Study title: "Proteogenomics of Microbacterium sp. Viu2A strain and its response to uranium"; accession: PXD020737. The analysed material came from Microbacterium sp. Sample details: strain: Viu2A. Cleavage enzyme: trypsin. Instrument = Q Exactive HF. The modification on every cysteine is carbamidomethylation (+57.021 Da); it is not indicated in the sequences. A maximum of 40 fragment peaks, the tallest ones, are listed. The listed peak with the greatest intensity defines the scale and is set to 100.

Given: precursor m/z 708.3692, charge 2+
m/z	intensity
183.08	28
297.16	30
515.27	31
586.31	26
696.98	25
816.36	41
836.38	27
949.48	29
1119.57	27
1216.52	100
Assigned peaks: 836.38 is y8; 949.48 is y9; 1119.57 is y11; 297.16 is b4
Top candidate: APGAAVIESGPAGYR, 0.60